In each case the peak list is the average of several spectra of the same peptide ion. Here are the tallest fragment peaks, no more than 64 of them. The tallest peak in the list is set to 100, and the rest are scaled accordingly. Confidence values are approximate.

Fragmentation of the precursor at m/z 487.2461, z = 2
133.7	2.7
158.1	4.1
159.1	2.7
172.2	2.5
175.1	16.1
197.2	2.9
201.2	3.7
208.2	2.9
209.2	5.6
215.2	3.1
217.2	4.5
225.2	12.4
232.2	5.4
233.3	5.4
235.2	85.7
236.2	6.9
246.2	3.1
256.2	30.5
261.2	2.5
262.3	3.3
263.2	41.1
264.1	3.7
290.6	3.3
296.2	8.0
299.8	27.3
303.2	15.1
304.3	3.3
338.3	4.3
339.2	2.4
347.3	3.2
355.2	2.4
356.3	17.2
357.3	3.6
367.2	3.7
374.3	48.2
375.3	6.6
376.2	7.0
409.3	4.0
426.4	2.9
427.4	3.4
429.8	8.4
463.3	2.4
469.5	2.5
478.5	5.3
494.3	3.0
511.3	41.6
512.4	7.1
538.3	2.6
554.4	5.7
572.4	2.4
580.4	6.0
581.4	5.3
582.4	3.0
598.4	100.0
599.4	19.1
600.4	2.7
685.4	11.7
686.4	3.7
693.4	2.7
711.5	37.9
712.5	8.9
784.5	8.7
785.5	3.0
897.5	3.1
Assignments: 175.1 [y1]; 232.2 [y2]; 303.2 [y3]; 374.3 [y4]; 511.3 [y5]; 256.2 [y5^2]; 598.4 [y6]; 299.8 [y6^2]; 711.5 [y7]; 356.3 [y7^2]; 429.8 [y8^2]; 263.2 [b2]; 376.2 [b3]; 463.3 [b4]; 600.4 [b5]; 158.1 [y1-NH3]; 215.2 [y2-NH3]; 494.3 [y5-NH3]; 580.4 [y6-H2O]; 693.4 [y7-H2O]; 235.2 [a2]; 375.3 [y4 13C]; 512.4 [y5 13C]; 599.4 [y6 13C]; 712.5 [y7 13C]
Peptide matches:
1. DFLSHAAGR | 99%
Mods: none | Calculated monoisotopic mass: 972.4777 Da | Explained intensity: 77% | Bond coverage: 8 of 8 | Order taken from the database: none

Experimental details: Organism of origin: Zea mays. Fragmentation technique: HCD. Low-resolution MS/MS; allow 0.5 m/z on fragment masses.